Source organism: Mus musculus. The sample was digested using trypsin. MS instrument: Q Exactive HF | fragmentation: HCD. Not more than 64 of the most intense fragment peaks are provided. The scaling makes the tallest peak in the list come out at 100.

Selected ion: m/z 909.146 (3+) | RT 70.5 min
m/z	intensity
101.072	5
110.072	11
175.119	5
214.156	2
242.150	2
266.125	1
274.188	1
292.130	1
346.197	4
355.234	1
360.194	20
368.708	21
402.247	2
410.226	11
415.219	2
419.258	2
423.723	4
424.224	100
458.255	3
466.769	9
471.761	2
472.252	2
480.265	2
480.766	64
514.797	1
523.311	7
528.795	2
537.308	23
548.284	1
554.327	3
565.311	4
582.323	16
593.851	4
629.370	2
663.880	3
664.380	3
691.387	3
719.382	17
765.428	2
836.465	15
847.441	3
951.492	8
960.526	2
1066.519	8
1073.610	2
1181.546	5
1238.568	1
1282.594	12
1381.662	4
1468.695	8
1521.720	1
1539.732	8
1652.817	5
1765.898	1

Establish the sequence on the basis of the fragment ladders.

Precursor m/z 909.146, charge 3+, neutral mass 2724.416 Da.

y ladder, starting at 19.018 for water plus a proton, read from the C-terminus:
y1 175.119: +156.101 = R
y2 274.188: +99.069 = V
y3 402.247: +128.059 = Q
y4 565.311: +163.064 = Y
y5 664.380: +99.069 = V
y6 765.428: +101.048 = T
y7 836.465: +71.037 = A
y8 951.492: +115.027 = D
y9 1066.519: +115.027 = D
y10 1181.546: +115.027 = D
y11 1282.594: +101.048 = T
y12 1381.662: +99.068 = V
y13 1468.695: +87.033 = S
y14 1539.732: +71.037 = A
y15 1652.817: +113.085 = L/I
y16 1765.898: +113.081 = L/I
Mass difference, last y ion to MH+: 959.53 = residues left unassigned

The b ions, taken from the N-terminus, build up from a proton (1.007):
b 419.258: +418.251 = a gap consistent with N, or G + G, after taking off the terminal +304.21
b 582.323: +163.065 = Y
b 719.382: +137.059 = H
b 847.441: +128.059 = Q
b 960.526: +113.085 = L/I
b 1073.610: +113.084 = L/I

The steps fix <gap 418.251>YHQLLLASVTDDDATVYQVR, where a mass stands for residues that they leave open. Mass does not tell L from I, so L stands for either.

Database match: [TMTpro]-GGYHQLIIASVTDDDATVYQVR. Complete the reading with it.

Gap 418.251 -> [TMTpro]-GG (418.250)
Peptide mass: 2724.404 Da (calculated).

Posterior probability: 99%
Assigned peaks: 175.12 y1 | 274.19 y2 | 402.25 y3 | 565.31 y4 | 664.38 y5 | 765.43 y6 | 836.47 y7 | 951.49 y8 | 1066.52 y9 | 1181.55 y10 | 1282.59 y11 | 1381.66 y12 | 1468.70 y13 | 1539.73 y14 | 1652.82 y15 | 1765.90 y16 | 419.26 b2 | 582.32 b3 | 719.38 b4 | 360.19 b4^2+ | 847.44 b5 | 424.22 b5^2+ | 960.53 b6 | 480.77 b6^2+ | 1073.61 b7 | 537.31 b7^2+ | 593.85 b8^2+ | 629.37 b9^2+ | 548.28 y4-17 | 410.23 y7-17^2+ | 1521.72 y14-18 | 415.22 b5-18^2+ | 471.76 b6-18^2+ | 472.25 b6-17^2+ | 528.80 b7-17^2+ | 663.88 b10-18^2+ | 554.33 a3 | 691.39 a4 | 214.16 QL-28 internal | 242.15 QL internal | 266.13 HQ internal | 292.13 YQ internal | 355.23 QLI internal | 101.07 Q immonium | 110.07 H immonium